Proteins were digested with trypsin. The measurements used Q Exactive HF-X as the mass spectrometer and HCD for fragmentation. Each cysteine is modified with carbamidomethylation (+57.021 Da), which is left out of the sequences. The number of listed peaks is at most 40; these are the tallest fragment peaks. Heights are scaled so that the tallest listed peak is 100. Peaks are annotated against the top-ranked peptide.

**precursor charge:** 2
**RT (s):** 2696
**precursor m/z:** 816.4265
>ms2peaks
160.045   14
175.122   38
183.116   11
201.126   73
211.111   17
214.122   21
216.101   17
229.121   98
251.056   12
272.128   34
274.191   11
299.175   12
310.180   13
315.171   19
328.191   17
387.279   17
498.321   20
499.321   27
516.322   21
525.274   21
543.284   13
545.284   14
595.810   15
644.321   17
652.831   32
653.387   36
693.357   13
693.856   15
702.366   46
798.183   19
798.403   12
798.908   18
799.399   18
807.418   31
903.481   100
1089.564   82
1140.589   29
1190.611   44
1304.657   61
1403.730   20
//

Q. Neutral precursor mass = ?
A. 1630.838 Da, i.e. (m/z − 1.00728) × 2.

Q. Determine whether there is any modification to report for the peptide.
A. Nope.

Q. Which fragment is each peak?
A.
- y1, 175.122
- y2, 274.191
- y3, 387.279
- y4, 516.322
- y5, 653.387
- y7, 903.481
- y8, 1089.564
- y8^2, 545.284
- y9, 1190.611
- y9^2, 595.810
- y10, 1304.657
- y10^2, 652.831
- y11, 1403.730
- y11^2, 702.366
- b2, 229.121
- b3, 328.191
- b5, 543.284
- y10-NH3^2, 644.321
- y11-H2O^2, 693.357
- y11-NH3^2, 693.856
- b2-H2O, 211.111
- b3-H2O, 310.180
- b5-H2O, 525.274
- a2, 201.126
- precursor-H2O^2, 807.418
- int VN, 214.122
- int NT, 216.101
- int VNT, 315.171

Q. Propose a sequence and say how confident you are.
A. EVVNTWSYHELVR (very high)

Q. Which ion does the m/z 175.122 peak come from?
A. The annotation at m/z 175.122 is y1, which stands for the last residue (R), charge 1+.